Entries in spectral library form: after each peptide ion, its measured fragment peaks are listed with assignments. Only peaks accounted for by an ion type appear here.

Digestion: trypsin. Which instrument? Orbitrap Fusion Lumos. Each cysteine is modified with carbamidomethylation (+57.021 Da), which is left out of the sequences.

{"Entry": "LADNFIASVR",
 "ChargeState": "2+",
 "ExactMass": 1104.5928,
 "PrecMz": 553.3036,
 "peaks": [[120.081,76,"immonium F"],[157.133,448,"a2"],[175.119,136,"y1"],[185.128,272,"b2"],[187.071,34,"int(AD)"],[202.082,34,"int(DN-CO)"],[230.077,91,"int(DN)"],[257.159,26,"y2-NH3"],[262.119,21,"int(NF)"],[274.186,42,"y2"],[300.154,106,"b3"],[301.114,39,"int(ADN)"],[344.194,26,"y3-NH3"],[361.218,153,"y3"],[375.203,24,"int(NFI)"],[377.145,63,"int(DNF)"],[397.170,68,"b4-NH3"],[414.197,29,"b4"],[415.231,39,"y4-NH3"],[432.256,672,"y4"],[448.182,56,"int(ADNF)"],[490.225,22,"int(DNFI)"],[533.273,30,"a5"],[544.235,54,"b5-NH3"],[545.339,837,"y5"],[561.264,84,"b5"],[692.409,418,"y6"],[789.422,47,"y7-NH3"],[806.449,429,"y7"],[904.451,136,"y8-NH3"],[921.477,999,"y8"],[975.485,110,"y9-NH3"],[992.514,504,"y9"]]}
Estimated confidence: 99%

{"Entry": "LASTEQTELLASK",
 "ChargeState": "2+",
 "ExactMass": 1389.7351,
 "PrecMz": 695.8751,
 "peaks": [[129.102,154,"y1-H2O"],[130.086,85,"y1-NH3"],[147.113,200,"y1"],[157.133,999,"a2"],[159.076,81,"int(AS)"],[161.092,140,"int(ST-CO)"],[171.076,209,"int(ST-H2O)"],[185.128,931,"b2"],[189.087,131,"int(ST)"],[203.102,72,"int(TE-CO)"],[213.087,73,"int(TE-H2O)"],[216.134,81,"y2-H2O"],[231.097,187,"int(TE)"],[234.145,482,"y2"],[240.098,69,"int(EQ-H2O)"],[254.150,123,"b3-H2O"],[258.109,92,"int(EQ)"],[272.160,215,"b3"],[305.182,678,"y3"],[341.143,103,"int(TEQ-H2O)"],[344.180,118,"int(TEL)"],[355.199,124,"b4-H2O"],[359.154,106,"int(TEQ)"],[418.265,525,"y4"],[660.393,388,"y6"],[761.440,914,"y7"],[871.491,235,"y8-H2O"],[872.471,375,"y8-NH3"],[889.499,691,"y8"],[955.469,72,"b9-H2O"],[1000.523,161,"y9-H2O"],[1018.539,662,"y9"],[1101.579,111,"y10-H2O"],[1119.588,411,"y10"],[1188.602,240,"y11-H2O"],[1206.619,810,"y11"]]}
Estimated confidence: 99%

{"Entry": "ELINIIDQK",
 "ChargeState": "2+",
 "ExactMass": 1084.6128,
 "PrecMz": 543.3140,
 "peaks": [[101.071,31,"immonium Q"],[102.055,40,"a1"],[129.102,85,"y1-H2O"],[130.086,42,"y1-NH3"],[147.113,108,"y1"],[199.180,74,"int(LI-CO)"],[200.139,201,"int(IN-CO)"],[215.139,999,"a2"],[225.123,141,"b2-H2O"],[227.173,42,"int(LI)"],[228.134,481,"int(IN)"],[229.118,29,"int(ID)"],[243.133,492,"b2"],[244.093,40,"int(DQ)"],[257.160,167,"y2-H2O"],[258.144,344,"y2-NH3"],[275.171,437,"y2"],[338.207,165,"b3-H2O"],[341.218,181,"int(LIN)"],[342.202,24,"int(IID)"],[356.218,32,"b3"],[357.174,55,"int(IDQ)"],[372.187,37,"y3-H2O"],[373.170,57,"y3-NH3"],[390.197,531,"y3"],[452.249,100,"b4-H2O"],[456.241,62,"int(NIID)"],[470.259,65,"b4"],[485.271,30,"y4-H2O"],[486.258,38,"y4-NH3"],[503.282,642,"y4"],[565.333,110,"b5-H2O"],[616.365,406,"y5"],[713.380,190,"y6-NH3"],[730.408,989,"y6"],[826.462,29,"y7-NH3"],[843.492,568,"y7"]]}
Estimated confidence: 99%

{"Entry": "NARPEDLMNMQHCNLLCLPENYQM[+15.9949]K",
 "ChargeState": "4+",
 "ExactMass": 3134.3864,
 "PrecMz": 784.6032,
 "peaks": [[104.053,23,"immonium M"],[110.071,36,"immonium H"],[133.043,106,"immonium C(cam)"],[199.108,30,"int(PE-CO)"],[227.102,38,"int(PE)"],[294.149,35,"y2"],[341.144,52,"int(PEN)"],[342.188,44,"b3"],[404.197,22,"y3-H2O"],[405.182,22,"y3-NH3"],[406.169,21,"y6-NH3++"],[422.203,25,"y3"],[504.205,29,"int(PENY)"],[585.269,44,"y4"],[632.267,48,"int(PENYQ)"],[635.315,55,"y5-CH4SO"],[683.309,161,"b6"],[699.311,90,"y5"],[764.358,48,"y6-CH4SO"],[796.395,83,"b7"],[828.353,65,"y6"],[861.408,439,"y7-CH4SO"],[908.383,34,"y7-NH3"],[925.408,873,"y7"],[974.493,34,"y8-CH4SO"],[1038.484,75,"y8"],[1040.948,24,"b17-NH3++"],[1041.476,36,"b9"],[1134.529,37,"y9-CH4SO"],[1172.512,56,"b10"],[1300.574,142,"b11"],[1409.644,24,"a12"],[1437.636,122,"b12"],[1580.632,25,"b13-NH3"],[1597.662,205,"b13"],[1683.712,113,"a14"],[1694.683,124,"b14-NH3"],[1711.705,999,"b14"],[1796.794,378,"a15"],[1807.766,141,"b15-NH3"],[1824.790,986,"b15"],[1909.872,64,"a16"],[1920.856,84,"b16-NH3"],[1937.871,380,"b16"],[2069.909,101,"a17"],[2097.906,162,"b17"]]}
Estimated confidence: 99%

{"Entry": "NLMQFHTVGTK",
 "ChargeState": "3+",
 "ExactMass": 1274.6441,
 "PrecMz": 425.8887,
 "peaks": [[101.071,186,"immonium Q"],[104.053,430,"immonium M"],[110.071,369,"immonium H"],[120.080,106,"immonium F"],[129.102,700,"y1-H2O"],[130.086,319,"y1-NH3"],[147.112,504,"y1"],[200.139,999,"a2"],[248.160,97,"y2"],[305.181,402,"y3"],[404.251,237,"y4"],[450.240,192,"y8-H2O++"],[505.297,510,"y5"],[624.342,150,"y6-H2O"],[642.355,578,"y6"],[771.406,94,"y7-H2O"],[789.425,493,"y7"],[900.458,858,"y8-NH3"],[917.476,133,"y8"],[1048.525,205,"y9"]]}
Estimated confidence: 99%

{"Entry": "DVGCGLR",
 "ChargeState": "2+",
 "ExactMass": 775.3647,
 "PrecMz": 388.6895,
 "peaks": [[143.117,26,"int(GL-CO)"],[158.092,55,"y1-NH3"],[171.112,17,"int(GL)"],[175.119,229,"y1"],[187.107,964,"a2"],[215.101,52,"b2"],[218.060,27,"int(GC)"],[271.176,22,"y2-NH3"],[275.080,74,"int(GCG)"],[328.197,65,"y3-NH3"],[345.224,176,"y3"],[488.225,22,"y4-NH3"],[505.255,101,"y4"],[545.249,66,"y5-NH3"],[562.275,999,"y5"]]}
Estimated confidence: 90%